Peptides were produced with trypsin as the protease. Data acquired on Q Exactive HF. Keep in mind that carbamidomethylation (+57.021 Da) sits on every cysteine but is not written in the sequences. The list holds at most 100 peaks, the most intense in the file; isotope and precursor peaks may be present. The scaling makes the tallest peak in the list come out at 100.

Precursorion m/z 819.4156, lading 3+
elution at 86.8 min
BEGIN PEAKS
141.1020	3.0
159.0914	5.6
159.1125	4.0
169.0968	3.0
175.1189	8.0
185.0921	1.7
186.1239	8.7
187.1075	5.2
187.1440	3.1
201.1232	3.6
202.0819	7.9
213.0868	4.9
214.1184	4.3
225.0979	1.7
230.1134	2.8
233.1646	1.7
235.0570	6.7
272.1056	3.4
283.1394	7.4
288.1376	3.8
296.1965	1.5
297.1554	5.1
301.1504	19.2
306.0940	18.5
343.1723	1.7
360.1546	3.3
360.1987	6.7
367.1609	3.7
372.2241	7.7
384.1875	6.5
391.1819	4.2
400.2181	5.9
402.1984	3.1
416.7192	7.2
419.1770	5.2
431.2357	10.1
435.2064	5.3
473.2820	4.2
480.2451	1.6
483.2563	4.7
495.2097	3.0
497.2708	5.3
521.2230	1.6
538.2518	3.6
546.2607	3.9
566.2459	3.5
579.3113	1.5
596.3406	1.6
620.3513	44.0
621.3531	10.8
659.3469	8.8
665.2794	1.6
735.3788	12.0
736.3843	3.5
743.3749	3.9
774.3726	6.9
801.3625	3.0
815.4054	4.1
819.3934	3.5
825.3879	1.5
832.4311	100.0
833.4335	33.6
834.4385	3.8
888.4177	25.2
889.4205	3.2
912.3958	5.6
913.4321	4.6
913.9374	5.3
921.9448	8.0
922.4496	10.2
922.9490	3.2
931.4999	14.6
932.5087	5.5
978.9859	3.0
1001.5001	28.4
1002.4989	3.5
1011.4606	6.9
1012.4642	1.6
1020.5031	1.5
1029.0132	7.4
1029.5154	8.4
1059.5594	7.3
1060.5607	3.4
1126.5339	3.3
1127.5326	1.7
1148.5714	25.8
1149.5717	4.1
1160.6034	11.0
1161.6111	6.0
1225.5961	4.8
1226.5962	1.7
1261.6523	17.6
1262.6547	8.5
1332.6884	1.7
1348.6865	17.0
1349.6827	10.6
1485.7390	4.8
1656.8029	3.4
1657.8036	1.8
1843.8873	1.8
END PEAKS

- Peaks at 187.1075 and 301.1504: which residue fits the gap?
  Taking the difference yields 114.0429, in agreement with asparagine (N), residue mass 114.0429.

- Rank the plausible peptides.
  VSNVTIWGNHSTTQVPDFLNAR [99%]

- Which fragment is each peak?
  159.0914: immonium W
159.1125: a2
169.0968: b2-H2O
175.1189: y1
185.0921: PD-CO internal
186.1239: NV-CO internal
187.1075: b2
201.1232: VT internal
202.0819: SN internal
213.0868: PD internal
214.1184: NV internal
225.0979: HS internal
230.1134: TQ internal
283.1394: b3-H2O
301.1504: b3
343.1723: y3-NH3
360.1546: PDF internal
360.1987: y3
372.2241: a4
400.2181: b4
402.1984: SNVT internal
416.7192: y7++
473.2820: y4
483.2563: b5-H2O
495.2097: WGNH internal
596.3406: b6-H2O
620.3513: y5
621.3531: y5 13C
735.3788: y6
736.3843: y6 13C
743.3749: y13++
815.4054: y7-NH3
832.4311: y7
833.4335: y7 13C
834.4385: y7 13C2
913.4321: y16-NH3++
913.9374: y16-NH3++ 13C
921.9448: y16++
922.4496: y16++ 13C
922.9490: y16++ 13C2
931.4999: y8
932.5087: y8 13C
1020.5031: y18-NH3++
1029.0132: y18++
1029.5154: y18++ 13C
1059.5594: y9
1060.5607: y9 13C
1160.6034: y10
1161.6111: y10 13C
1261.6523: y11
1262.6547: y11 13C
1348.6865: y12
1349.6827: y12 13C
1485.7390: y13
1656.8029: y15
1657.8036: y15 13C

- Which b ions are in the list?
  b2, b3 and b4.